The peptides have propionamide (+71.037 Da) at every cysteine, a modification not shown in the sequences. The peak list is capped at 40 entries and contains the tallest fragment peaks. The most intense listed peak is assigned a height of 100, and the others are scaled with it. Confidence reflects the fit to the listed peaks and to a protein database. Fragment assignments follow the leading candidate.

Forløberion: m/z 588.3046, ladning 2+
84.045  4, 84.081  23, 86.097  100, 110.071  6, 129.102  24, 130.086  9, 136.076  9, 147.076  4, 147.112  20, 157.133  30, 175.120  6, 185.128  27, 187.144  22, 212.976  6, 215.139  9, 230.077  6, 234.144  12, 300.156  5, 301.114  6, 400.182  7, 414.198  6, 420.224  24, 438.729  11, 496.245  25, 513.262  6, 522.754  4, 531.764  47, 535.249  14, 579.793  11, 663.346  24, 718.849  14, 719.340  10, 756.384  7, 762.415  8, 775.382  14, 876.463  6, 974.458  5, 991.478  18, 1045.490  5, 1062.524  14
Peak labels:
147.112: y1
234.144: y2
420.224: y3
535.249: y4
663.346: y5
762.415: y6
876.463: y7
438.729: y7++
991.478: y8
496.245: y8++
1062.524: y9
531.764: y9++
185.128: b2
300.156: b3
414.198: b4
513.262: b5
756.384: b7
129.102: y1-H2O
130.086: y1-NH3
974.458: y8-NH3
1045.490: y9-NH3
522.754: y9-H2O++
157.133: a2
579.793: p-NH3++
230.077: int. DN
301.114: int. ADN
400.182: int. ADNV
84.081: imm. K-NH3
86.097: imm. L/I
Top hit: IADNVKDWSK
Confidence: confident
Modifications: none
Mass error: -3.1 ppm
Matched intensity: 83%
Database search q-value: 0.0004
Protein's organism: Bos taurus
Measured neutral mass: 1174.595 Da
Order not fixed by the main ion series: none

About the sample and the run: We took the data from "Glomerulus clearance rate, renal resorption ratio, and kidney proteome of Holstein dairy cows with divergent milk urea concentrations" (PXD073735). Organism: Bos taurus. Sample details: strain: German Holstein; material: kidney cortex and medulla; medium: total mixed ration, 15% crude protein. Peptides were produced with trypsin as the protease. What were the spectra measured on? Q Exactive HF.